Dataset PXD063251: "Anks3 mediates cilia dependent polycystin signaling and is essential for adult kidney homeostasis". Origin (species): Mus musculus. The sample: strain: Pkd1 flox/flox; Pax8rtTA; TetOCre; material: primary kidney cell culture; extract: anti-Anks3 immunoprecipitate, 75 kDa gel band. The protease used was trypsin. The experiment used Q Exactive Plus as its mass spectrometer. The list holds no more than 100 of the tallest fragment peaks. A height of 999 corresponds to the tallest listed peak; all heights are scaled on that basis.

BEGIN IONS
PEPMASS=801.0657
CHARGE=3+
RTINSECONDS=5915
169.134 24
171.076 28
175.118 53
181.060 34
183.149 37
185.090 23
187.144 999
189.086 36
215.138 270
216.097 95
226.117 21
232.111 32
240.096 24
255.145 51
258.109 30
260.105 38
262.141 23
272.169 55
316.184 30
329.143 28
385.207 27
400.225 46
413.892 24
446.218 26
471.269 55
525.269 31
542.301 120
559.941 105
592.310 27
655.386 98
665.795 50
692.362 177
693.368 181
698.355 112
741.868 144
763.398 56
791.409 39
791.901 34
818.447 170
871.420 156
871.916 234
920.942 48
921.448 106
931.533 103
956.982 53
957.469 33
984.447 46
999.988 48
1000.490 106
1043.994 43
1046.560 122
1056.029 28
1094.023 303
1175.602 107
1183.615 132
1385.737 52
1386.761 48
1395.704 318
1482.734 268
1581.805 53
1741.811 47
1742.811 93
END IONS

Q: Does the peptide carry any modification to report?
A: Yes, list carbamidomethylation on C8.

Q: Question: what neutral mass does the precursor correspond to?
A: From (m/z − 1.00728) × 3 we get 2400.175 Da.

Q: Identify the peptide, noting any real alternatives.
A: {"TITSSAVC(+57.02)VSPDHDIYLAAQPR": "99%"}

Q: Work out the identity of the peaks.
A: {"187.144": "a2", "1395.704": "y12", "1094.023": "y20++", "215.138": "b2", "1482.734": "y13", "871.916": "y15++ 13C", "818.447": "y7", "871.420": "y15++", "741.868": "y13++", "1183.615": "y10", "1046.560": "y9", "542.301": "y5", "698.355": "y12++", "1000.490": "y18++ 13C", "921.448": "b17-H2O++", "931.533": "y8", "655.386": "y6", "1742.811": "y15 13C", "272.169": "y2", "471.269": "y4", "175.118": "y1", "1581.805": "y14", "255.145": "y2-NH3", "999.988": "y18++", "920.942": "y16++", "1741.811": "y15", "400.225": "y3", "791.409": "y14++", "260.105": "VC(+57.02) internal", "189.086": "TS internal", "232.111": "VC(+57.02)-CO internal", "525.269": "y5-NH3", "316.184": "b3", "171.076": "TS-H2O internal", "592.310": "y10++", "385.207": "b4-H2O", "185.090": "SP internal", "226.117": "QP internal"}

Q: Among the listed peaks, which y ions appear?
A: y1, y2, y3, y4, y5, y6, y7, y8, y9, y10, y12, y13, y14, y15, y16, y18 and y20.

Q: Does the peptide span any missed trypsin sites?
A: No missed cleavages.

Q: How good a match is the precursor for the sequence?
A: Since the calculated m/z is 801.0654, the error works out to +0.4 ppm.

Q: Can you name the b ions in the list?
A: b2 and b3.